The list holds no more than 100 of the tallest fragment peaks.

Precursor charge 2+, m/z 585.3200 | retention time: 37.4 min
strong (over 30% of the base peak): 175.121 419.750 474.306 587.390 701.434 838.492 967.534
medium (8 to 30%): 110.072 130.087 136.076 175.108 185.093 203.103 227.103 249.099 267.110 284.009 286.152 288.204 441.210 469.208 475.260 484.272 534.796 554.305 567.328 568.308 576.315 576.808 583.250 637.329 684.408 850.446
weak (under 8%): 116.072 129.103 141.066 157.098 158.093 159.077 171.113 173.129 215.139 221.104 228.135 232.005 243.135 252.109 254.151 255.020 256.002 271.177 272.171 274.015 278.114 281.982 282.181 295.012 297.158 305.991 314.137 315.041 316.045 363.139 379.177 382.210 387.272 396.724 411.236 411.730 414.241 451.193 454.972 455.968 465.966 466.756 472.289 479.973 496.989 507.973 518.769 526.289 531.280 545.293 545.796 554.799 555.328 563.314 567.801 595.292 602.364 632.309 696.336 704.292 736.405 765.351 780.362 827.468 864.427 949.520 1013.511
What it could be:
1. TTEHNLSVLR, 99%
Mods: none
Elemental formula: C49H84N16O17
Mass error: +4.6 ppm
Bond coverage: 9 of 9
Protein's organism: Homo sapiens
Order taken from the database: none
What each peak is: 110.072 is immonium H; 158.093 is y1-NH3; 175.108 is a2; 175.121 is y1; 185.093 is b2-H2O; 203.103 is b2; 228.135 is int NL; 249.099 is int EH-H2O; 252.109 is int HN; 267.110 is int EH; 271.177 is y2-NH3; 288.204 is y2; 314.137 is b3-H2O; 387.272 is y3; 411.236 is y7-NH3 2+; 419.750 is y7 2+; 441.210 is a4; 451.193 is b4-H2O; 469.208 is b4; 474.306 is y4; 484.272 is y8 2+; 534.796 is y9 2+; 576.315 is p-H2O 2+; 576.808 is p-NH3 2+; 583.250 is b5; 587.390 is y5; 684.408 is y6-NH3; 696.336 is b6; 701.434 is y6; 765.351 is b7-H2O; 838.492 is y7; 864.427 is b8-H2O; 949.520 is y8-H2O; 967.534 is y8

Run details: Sampled organism(s): Homo sapiens. The peptide ions were fragmented by HCD.